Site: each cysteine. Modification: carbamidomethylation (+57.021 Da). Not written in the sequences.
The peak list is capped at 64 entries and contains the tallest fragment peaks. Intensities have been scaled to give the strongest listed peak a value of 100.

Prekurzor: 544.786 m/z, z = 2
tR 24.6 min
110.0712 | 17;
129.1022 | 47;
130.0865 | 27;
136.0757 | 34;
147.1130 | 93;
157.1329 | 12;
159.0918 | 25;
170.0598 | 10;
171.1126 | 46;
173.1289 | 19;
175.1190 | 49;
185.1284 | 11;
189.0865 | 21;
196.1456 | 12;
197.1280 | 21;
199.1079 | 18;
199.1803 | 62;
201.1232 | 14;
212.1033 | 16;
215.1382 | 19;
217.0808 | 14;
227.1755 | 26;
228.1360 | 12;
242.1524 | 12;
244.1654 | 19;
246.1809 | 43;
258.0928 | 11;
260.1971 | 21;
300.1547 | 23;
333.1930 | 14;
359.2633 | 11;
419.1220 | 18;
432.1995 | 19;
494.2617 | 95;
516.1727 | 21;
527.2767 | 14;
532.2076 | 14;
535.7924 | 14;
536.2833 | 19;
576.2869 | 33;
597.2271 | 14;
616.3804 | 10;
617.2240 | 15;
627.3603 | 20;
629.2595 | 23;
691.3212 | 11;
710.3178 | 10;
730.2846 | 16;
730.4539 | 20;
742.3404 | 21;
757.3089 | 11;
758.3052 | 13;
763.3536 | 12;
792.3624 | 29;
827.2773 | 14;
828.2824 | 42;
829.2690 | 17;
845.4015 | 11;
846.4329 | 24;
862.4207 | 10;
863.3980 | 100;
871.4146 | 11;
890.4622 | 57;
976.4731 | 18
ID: TPCEEILVK (confidence 99%)
Mods: only the fixed ones | Elemental formula: C47H81N11O16S | Intensity explained: 35% | Bonds covered: 6 of 8 | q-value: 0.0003
Fragment assignments: 147.1130 y_1 | 246.1809 y_2 | 359.2633 y_3 | 890.4622 y_7 | 494.2617 y_8 2+ | 199.1079 b_2 | 617.2240 b_5 | 129.1022 y_1-H2O | 130.0865 y_1-NH3 | 171.1126 a_2 | 419.1220 internal-CEE | 516.1727 internal-PCEE | 532.2076 internal-CEEI | 629.2595 internal-PCEEI | 742.3404 internal-PCEEIL

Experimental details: The sample derives from Bos taurus. The peptides result from digestion with trypsin. Spectra from Q Exactive HF, fragmentation method HCD.